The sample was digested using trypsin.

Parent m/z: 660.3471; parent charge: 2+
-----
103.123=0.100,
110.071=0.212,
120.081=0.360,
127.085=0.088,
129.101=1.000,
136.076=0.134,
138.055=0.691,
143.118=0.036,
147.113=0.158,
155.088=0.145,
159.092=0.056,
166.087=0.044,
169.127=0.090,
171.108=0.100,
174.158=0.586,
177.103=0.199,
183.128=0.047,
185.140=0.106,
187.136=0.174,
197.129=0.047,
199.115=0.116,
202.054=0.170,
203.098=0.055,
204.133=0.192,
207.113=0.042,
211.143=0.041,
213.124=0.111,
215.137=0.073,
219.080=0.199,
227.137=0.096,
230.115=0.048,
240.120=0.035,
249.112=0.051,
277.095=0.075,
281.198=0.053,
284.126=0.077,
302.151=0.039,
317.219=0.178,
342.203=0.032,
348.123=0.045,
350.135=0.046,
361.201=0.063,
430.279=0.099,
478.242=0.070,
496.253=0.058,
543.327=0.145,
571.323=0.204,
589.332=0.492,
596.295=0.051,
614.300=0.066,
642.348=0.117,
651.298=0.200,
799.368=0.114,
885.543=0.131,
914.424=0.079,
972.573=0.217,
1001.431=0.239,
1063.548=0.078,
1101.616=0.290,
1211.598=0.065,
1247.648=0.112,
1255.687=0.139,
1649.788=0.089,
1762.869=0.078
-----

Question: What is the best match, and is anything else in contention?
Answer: AM[Oxidation]ESGAVDLILGK
Reliability: high

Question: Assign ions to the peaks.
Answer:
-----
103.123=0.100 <unknown>,
110.071=0.212 <unknown>,
120.081=0.360 <unknown>,
127.085=0.088 <unknown>,
129.101=1.000 <y(1)-H2O>,
136.076=0.134 <unknown>,
138.055=0.691 <unknown>,
143.118=0.036 <unknown>,
147.113=0.158 <y(1)>,
155.088=0.145 <unknown>,
159.092=0.056 <unknown>,
166.087=0.044 <unknown>,
169.127=0.090 <unknown>,
171.108=0.100 <unknown>,
174.158=0.586 <unknown>,
177.103=0.199 <unknown>,
183.128=0.047 <unknown>,
185.140=0.106 <unknown>,
187.136=0.174 <unknown>,
197.129=0.047 <unknown>,
199.115=0.116 <unknown>,
202.054=0.170 <unknown>,
203.098=0.055 <unknown>,
204.133=0.192 <y(2)>,
207.113=0.042 <unknown>,
211.143=0.041 <unknown>,
213.124=0.111 <unknown>,
215.137=0.073 <unknown>,
219.080=0.199 <b(2)>,
227.137=0.096 <unknown>,
230.115=0.048 <unknown>,
240.120=0.035 <unknown>,
249.112=0.051 <unknown>,
277.095=0.075 <unknown>,
281.198=0.053 <unknown>,
284.126=0.077 <b(3)-CH4SO>,
302.151=0.039 <unknown>,
317.219=0.178 <y(3)>,
342.203=0.032 <unknown>,
348.123=0.045 <b(3)>,
350.135=0.046 <unknown>,
361.201=0.063 <unknown>,
430.279=0.099 <unknown>,
478.242=0.070 <unknown>,
496.253=0.058 <unknown>,
543.327=0.145 <unknown>,
571.323=0.204 <unknown>,
589.332=0.492 <unknown>,
596.295=0.051 <unknown>,
614.300=0.066 <unknown>,
642.348=0.117 <unknown>,
651.298=0.200 <unknown>,
799.368=0.114 <unknown>,
885.543=0.131 <y(9)>,
914.424=0.079 <unknown>,
972.573=0.217 <y(10)>,
1001.431=0.239 <unknown>,
1063.548=0.078 <unknown>,
1101.616=0.290 <y(11)>,
1211.598=0.065 <unknown>,
1247.648=0.112 <unknown>,
1255.687=0.139 <unknown>,
1649.788=0.089 <unknown>,
1762.869=0.078 <unknown>
-----

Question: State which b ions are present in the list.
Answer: b2 and b3.

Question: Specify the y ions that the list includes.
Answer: y1, y2, y3, y9, y10 and y11.

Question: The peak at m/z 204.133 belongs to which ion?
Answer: That peak, m/z 204.133, is y(2): the last 2 residues (GK), charge 1+.

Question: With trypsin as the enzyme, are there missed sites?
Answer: No, none.